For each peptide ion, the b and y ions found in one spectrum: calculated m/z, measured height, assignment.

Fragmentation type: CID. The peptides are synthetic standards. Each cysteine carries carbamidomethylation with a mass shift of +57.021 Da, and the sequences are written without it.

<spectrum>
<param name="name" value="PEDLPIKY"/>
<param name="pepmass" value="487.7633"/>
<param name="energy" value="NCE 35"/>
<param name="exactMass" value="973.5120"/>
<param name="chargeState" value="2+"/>
<mz>877.467 793.445 748.424 665.350 633.397 552.266 520.313 455.214 439.237 423.260 397.226 342.130 310.176 227.103 182.081</mz>
<intensity>15 32 57 100 26 19 53 53 6 3 8 40 42 25 16</intensity>
<assignment>"y7" "b7" "y6" "b6" "y5" "b5" "y4" "b4" "y7^2" "y3" "b7^2" "b3" "y2" "b2" "y1"</assignment>
</spectrum>

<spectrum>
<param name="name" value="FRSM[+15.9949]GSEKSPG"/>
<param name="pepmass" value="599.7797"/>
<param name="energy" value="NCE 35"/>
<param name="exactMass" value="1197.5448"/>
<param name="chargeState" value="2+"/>
<mz>1026.467 939.435 895.383 811.340 682.298 562.264 538.244 526.245 517.262 513.737 470.221 388.219 260.124 173.092</mz>
<intensity>53 100 4 22 5 20 4 4 7 75 5 4 25 11</intensity>
<assignment>"b9" "b8" "y9" "b7" "b6" "b10^2" "b4" "y10^2" "y5" "b9^2" "b8^2" "y4" "y3" "y2"</assignment>
</spectrum>

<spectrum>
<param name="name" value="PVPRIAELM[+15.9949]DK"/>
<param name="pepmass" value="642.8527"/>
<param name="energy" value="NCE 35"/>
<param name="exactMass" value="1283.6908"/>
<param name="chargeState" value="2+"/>
<mz>1138.593 1088.577 1023.566 991.524 876.530 835.423 763.446 722.339 651.302 634.404 594.326 569.800 563.366 544.792 522.259 512.286 496.266 450.282 438.769 409.175 326.155 294.181 282.187 262.140 197.128</mz>
<intensity>28 34 23 2 17 6 55 6 6 85 13 19 6 100 40 28 9 4 2 6 2 4 2 9 4</intensity>
<assignment>"b10" "y9" "b9" "y8" "b8" "y7" "b7" "y6" "y5" "b6" "y10^2" "b10^2" "b5" "y9^2" "y4" "b9^2" "y8^2" "b4" "b8^2" "y3" "y5^2" "b3" "b5^2" "y2" "b2"</assignment>
</spectrum>

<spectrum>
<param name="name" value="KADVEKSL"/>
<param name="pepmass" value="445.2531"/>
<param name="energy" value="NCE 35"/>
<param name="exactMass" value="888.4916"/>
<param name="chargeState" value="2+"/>
<mz>761.404 758.404 690.367 671.372 575.340 543.277 476.271 414.235 379.706 347.229 315.166 219.134 200.139 132.102</mz>
<intensity>56 4 30 100 18 22 8 9 24 14 15 40 8 4</intensity>
<assignment>"y7" "b7" "y6" "b6" "y5" "b5" "y4" "b4" "b7^2" "y3" "b3" "y2" "b2" "y1"</assignment>
</spectrum>

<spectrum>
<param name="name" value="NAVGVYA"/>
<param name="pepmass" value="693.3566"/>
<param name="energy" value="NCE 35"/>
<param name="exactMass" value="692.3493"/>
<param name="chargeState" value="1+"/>
<mz>604.309 579.314 508.277 441.246 409.208 342.177 285.156 253.118</mz>
<intensity>59 2 28 100 10 25 11 7</intensity>
<assignment>"b6" "y6" "y5" "b5" "y4" "b4" "b3" "y2"</assignment>
</spectrum>

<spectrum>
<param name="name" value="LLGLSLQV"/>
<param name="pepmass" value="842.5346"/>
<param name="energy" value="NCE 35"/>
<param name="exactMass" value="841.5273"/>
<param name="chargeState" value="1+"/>
<mz>729.451 725.456 616.366 597.397 559.345 484.313 446.261 397.281 359.229 284.197 246.145</mz>
<intensity>3 100 31 65 5 33 15 6 6 4 4</intensity>
<assignment>"y7" "b7" "y6" "b6" "y5" "b5" "y4" "b4" "y3" "b3" "y2"</assignment>
</spectrum>

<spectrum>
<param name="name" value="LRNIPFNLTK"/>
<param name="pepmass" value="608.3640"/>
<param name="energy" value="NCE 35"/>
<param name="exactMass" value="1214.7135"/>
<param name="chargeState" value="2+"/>
<mz>1069.615 968.568 946.536 855.484 832.493 741.441 719.409 622.356 594.372 551.822 535.311 497.319 484.787 475.287 473.771 428.245 384.235 371.224 361.245 360.208 311.682 297.690 270.192 248.160</mz>
<intensity>63 90 22 65 10 29 91 5 5 6 20 100 27 13 1 22 22 1 18 2 2 2 7 31</intensity>
<assignment>"b9" "b8" "y8" "b7" "y7" "b6" "y6" "y5" "b5" "y9^2" "b9^2" "b4" "b8^2" "y4" "y8^2" "b7^2" "b3" "b6^2" "y3" "y6^2" "y5^2" "b5^2" "b2" "y2"</assignment>
</spectrum>

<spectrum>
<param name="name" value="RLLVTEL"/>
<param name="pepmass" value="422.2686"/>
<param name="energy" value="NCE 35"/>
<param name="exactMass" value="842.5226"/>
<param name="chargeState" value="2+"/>
<mz>712.435 583.393 574.345 482.345 461.261 383.277 362.192 356.721 292.200 270.192 261.145 132.102</mz>
<intensity>100 27 1 41 5 5 27 12 2 1 9 15</intensity>
<assignment>"b6" "b5" "y5" "b4" "y4" "b3" "y3" "b6^2" "b5^2" "b2" "y2" "y1"</assignment>
</spectrum>

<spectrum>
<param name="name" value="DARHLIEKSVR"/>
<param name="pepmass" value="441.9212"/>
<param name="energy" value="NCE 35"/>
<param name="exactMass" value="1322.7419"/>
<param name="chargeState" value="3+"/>
<mz>835.442 731.441 706.399 618.357 593.315 575.322 569.346 525.788 491.296 489.314 482.272 480.231 422.766 418.225 366.224 361.219 353.703 343.172 309.682 297.161 274.187 245.161 240.619 175.119</mz>
<intensity>12 18 18 100 56 12 29 3 9 56 15 44 56 29 26 65 35 6 3 38 6 6 15 6</intensity>
<assignment>"b7" "y6" "b6" "y5" "b5" "b10^2" "y9^2" "b9^2" "y8^2" "y4" "b8^2" "b4" "y7^2" "b7^2" "y6^2" "y3" "b6^2" "b3" "y5^2" "b5^2" "y2" "y4^2" "b4^2" "y1"</assignment>
</spectrum>

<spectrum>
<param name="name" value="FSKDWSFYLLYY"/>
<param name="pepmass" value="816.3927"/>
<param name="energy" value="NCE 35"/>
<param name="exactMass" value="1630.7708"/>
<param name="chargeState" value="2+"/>
<mz>1450.704 1287.641 1269.583 1174.557 1154.556 1061.473 968.476 898.409 881.444 751.341 742.858 734.376 725.856 699.342 664.309 644.324 587.782 571.313 478.230 458.229 449.708 363.203 345.145</mz>
<intensity>7 100 4 25 3 25 4 26 7 24 10 25 71 6 12 19 11 8 2 5 1 2 36</intensity>
<assignment>"b11" "b10" "y9" "b9" "y8" "b8" "y7" "b7" "y6" "b6" "y11^2" "y5" "b11^2" "y10^2" "b5" "b10^2" "b9^2" "y4" "b4" "y3" "b7^2" "b3" "y2"</assignment>
</spectrum>

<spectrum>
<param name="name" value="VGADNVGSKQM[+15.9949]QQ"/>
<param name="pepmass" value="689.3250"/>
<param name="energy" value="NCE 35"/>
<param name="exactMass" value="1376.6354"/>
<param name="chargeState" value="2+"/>
<mz>1231.574 1150.516 1103.515 1035.489 956.480 921.446 828.421 822.377 765.356 678.324 639.791 616.290 613.294 611.280 575.761 556.273 552.261 550.229 518.248 461.227 457.204 422.170 411.692 343.161 275.135 228.134</mz>
<intensity>7 4 13 40 10 36 10 100 13 9 26 35 6 26 42 17 3 8 3 2 14 11 6 20 4 1</intensity>
<assignment>"b12" "y10" "b11" "y9" "b10" "y8" "b9" "y7" "y6" "y5" "y12^2" "b12^2" "b7" "y11^2" "y10^2" "b6" "b11^2" "y4" "y9^2" "y8^2" "b5" "y3" "y7^2" "b4" "y2" "b3"</assignment>
</spectrum>

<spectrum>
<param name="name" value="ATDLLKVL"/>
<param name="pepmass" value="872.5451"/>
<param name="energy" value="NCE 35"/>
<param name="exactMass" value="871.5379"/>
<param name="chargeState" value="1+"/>
<mz>741.451 642.382 585.433 514.287 472.349 401.203 359.265 288.119</mz>
<intensity>100 9 2 27 2 7 5 2</intensity>
<assignment>"b7" "b6" "y5" "b5" "y4" "b4" "y3" "b3"</assignment>
</spectrum>

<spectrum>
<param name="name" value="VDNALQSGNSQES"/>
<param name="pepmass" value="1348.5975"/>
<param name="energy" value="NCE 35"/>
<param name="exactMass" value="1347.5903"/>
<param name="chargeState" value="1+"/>
<mz>1243.555 1134.502 1114.512 1020.459 986.454 949.422 899.422 836.338 785.379 728.357 708.279 641.325 621.247 400.183</mz>
<intensity>100 14 28 7 25 22 22 30 7 10 29 9 3 2</intensity>
<assignment>"b12" "y11" "b11" "y10" "b10" "y9" "b9" "y8" "b8" "b7" "y7" "b6" "y6" "b4"</assignment>
</spectrum>

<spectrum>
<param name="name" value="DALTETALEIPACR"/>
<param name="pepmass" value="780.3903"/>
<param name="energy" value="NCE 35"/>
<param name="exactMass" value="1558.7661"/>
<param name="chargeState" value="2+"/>
<mz>1385.662 1260.625 1159.578 1057.541 1030.535 944.457 929.487 858.450 815.415 745.366 702.330 687.358 631.293 616.324 503.239</mz>
<intensity>2 1 2 75 5 28 5 16 10 19 9 2 3 27 100</intensity>
<assignment>"b13" "y11" "y10" "b10" "y9" "b9" "y8" "y7" "b8" "y6" "b7" "y12^2" "b6" "y5" "y4"</assignment>
</spectrum>